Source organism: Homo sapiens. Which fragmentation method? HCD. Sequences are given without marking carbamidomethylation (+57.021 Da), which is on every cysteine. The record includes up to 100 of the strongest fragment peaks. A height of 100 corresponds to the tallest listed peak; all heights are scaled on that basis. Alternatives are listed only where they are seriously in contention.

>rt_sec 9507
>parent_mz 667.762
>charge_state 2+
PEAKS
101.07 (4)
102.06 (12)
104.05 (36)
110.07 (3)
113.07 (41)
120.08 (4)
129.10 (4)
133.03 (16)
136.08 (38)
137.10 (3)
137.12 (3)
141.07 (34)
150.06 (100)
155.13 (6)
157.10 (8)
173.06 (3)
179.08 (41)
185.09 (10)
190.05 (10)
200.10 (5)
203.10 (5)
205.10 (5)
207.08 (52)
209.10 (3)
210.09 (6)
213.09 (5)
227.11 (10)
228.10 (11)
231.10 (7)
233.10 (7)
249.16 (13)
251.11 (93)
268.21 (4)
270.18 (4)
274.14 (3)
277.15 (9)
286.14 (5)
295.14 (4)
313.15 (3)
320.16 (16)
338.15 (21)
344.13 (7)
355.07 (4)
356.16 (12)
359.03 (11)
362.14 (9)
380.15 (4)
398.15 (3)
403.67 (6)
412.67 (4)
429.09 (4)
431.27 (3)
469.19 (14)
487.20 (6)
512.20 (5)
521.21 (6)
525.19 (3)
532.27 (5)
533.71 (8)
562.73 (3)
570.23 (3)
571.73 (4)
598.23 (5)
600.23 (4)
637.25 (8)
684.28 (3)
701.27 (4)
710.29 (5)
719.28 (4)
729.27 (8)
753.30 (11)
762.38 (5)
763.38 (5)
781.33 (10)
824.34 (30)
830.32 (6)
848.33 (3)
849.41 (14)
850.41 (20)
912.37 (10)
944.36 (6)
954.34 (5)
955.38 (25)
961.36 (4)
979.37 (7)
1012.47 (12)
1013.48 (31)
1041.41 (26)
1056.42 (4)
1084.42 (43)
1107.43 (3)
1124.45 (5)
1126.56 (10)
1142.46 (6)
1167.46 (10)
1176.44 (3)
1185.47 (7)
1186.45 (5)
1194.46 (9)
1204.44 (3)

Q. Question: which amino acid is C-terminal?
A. M, methionine.

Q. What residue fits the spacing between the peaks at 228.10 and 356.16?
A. Taking the difference yields 128.06, in agreement with glutamine (Q), residue mass 128.06.

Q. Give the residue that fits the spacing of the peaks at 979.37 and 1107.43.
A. The spacing comes out at 128.06. That corresponds to glutamine (Q), residue mass 128.06.

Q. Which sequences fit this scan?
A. [+43.0058]-PSQMEHAMETM, 99%

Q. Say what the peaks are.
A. {"101.07": "immonium Q", "102.06": "immonium E", "104.05": "immonium M", "110.07": "immonium H", "113.07": "a1", "141.07": "b1", "150.06": "y1", "200.10": "a2", "203.10": "int(ET-CO)", "209.10": "int(HA)", "210.09": "b2-H2O", "213.09": "int(ET-H2O)", "228.10": "b2", "231.10": "int(ET)", "233.10": "y2-H2O", "251.11": "y2", "338.15": "b3-H2O", "356.16": "b3", "362.14": "y3-H2O", "380.15": "y3", "398.15": "int(MEH)", "403.67": "b7-H2O^2", "412.67": "b7^2", "469.19": "b4-H2O", "487.20": "b4", "533.71": "b9-H2O^2", "598.23": "b5-H2O", "701.27": "y6-H2O", "719.28": "y6", "753.30": "b6", "824.34": "b7", "830.32": "y7-H2O", "848.33": "y7", "955.38": "b8", "961.36": "y8-H2O", "979.37": "y8", "1056.42": "a9", "1084.42": "b9", "1107.43": "y9", "1167.46": "b10-H2O", "1176.44": "y10-H2O", "1185.47": "b10", "1194.46": "y10"}

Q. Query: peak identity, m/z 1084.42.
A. Peak at m/z 1084.42, assigned b9: the first 9 residues (PSQMEHAME), charge 1+.

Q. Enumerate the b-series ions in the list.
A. b1, b2, b3, b4, b6, b7, b8, b9 and b10.

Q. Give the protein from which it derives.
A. Protein S100-A10 (S100A10, P60903), residues 2 to 12.